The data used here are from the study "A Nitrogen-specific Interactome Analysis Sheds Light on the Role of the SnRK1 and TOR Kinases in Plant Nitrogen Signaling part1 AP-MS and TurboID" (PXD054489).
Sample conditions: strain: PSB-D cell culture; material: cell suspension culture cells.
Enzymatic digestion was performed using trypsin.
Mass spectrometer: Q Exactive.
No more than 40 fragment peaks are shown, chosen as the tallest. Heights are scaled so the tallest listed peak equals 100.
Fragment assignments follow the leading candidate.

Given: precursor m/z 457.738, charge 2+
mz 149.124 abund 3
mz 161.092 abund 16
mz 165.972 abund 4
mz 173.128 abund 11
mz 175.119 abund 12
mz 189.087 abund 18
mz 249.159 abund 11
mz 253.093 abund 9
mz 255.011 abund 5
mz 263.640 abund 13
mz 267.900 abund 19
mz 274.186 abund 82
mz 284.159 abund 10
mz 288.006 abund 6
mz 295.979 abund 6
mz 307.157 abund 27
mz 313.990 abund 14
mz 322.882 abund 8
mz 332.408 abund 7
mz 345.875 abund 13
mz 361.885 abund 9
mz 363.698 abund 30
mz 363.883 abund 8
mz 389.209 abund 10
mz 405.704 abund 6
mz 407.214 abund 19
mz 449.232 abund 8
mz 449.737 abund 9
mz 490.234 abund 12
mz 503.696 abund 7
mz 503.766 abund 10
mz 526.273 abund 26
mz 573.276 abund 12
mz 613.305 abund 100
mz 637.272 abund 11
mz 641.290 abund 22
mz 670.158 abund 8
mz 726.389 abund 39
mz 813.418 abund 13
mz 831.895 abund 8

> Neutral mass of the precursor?
913.461 Da, from (m/z − 1.00728) × 2.

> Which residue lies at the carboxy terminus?
It is arginine (R).

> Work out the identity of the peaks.
161.09 = a2, 175.12 = y1, 189.09 = b2, 253.09 = int. HD, 263.64 = y4^2+, 274.19 = y2, 284.16 = b3-H2O, 307.16 = y5^2+, 363.70 = y6^2+, 407.21 = y7^2+, 526.27 = y4, 613.31 = y5, 641.29 = b6, 726.39 = y6, 813.42 = y7

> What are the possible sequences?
{"TSISHDVR": "99%"}

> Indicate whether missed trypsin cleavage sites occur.
There are none.

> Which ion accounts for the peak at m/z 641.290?
The identity of the m/z 641.290 peak is b6: the first 6 residues (TSISHD), charge 1+.

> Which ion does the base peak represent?
m/z: 613.305 | Ion: y5 | Description: the last 5 residues (SHDVR), charge 1+